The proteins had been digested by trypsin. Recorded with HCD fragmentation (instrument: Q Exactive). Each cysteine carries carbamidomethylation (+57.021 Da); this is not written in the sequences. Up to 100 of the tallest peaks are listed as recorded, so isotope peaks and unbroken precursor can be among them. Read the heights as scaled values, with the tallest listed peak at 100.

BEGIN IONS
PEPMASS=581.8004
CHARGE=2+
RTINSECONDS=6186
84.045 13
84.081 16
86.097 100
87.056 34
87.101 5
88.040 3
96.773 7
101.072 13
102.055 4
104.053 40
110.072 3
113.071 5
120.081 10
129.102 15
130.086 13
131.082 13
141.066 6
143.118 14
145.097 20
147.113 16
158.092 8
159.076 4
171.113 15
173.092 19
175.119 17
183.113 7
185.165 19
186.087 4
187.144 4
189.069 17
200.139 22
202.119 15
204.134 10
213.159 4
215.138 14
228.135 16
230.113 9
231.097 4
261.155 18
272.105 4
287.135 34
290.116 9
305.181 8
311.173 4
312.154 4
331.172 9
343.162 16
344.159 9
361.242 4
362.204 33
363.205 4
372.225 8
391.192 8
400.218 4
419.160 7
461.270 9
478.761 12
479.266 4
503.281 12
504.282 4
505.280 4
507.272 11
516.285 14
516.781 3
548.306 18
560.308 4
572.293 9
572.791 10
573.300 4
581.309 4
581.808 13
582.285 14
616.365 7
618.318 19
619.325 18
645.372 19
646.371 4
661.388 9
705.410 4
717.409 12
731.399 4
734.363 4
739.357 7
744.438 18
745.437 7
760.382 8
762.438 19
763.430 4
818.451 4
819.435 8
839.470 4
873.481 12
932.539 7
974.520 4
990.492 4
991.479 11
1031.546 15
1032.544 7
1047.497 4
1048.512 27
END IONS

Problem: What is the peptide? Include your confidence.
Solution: MGTEVFHTLK (99%)

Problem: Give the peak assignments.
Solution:
84.045	E-H2O immonium
84.081	K-NH3 immonium
86.097	L/I immonium
87.101	L/I immonium iso1
102.055	E immonium
104.053	M immonium
110.072	H immonium
120.081	F immonium
129.102	y1-H2O
130.086	y1-NH3
147.113	y1
189.069	b2
272.105	b3-H2O
290.116	b3
361.242	y3
419.160	b4
478.761	y8-H2O++
479.266	y8-H2O++ iso1
507.272	y9-H2O++
516.285	y9++
572.791	parent-H2O++
645.372	y5
646.371	y5 iso1
744.438	y6
745.437	y6 iso1
873.481	y7
974.520	y8
1031.546	y9
1032.544	y9 iso1

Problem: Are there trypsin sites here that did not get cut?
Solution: No site was missed.

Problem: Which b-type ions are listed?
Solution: b2, b3 and b4.

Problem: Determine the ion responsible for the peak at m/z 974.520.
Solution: The ion y8 gives the peak at m/z 974.520; it corresponds to the last 8 residues (TEVFHTLK), charge 1+.

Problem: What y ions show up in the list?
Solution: y1, y3, y5, y6, y7, y8 and y9.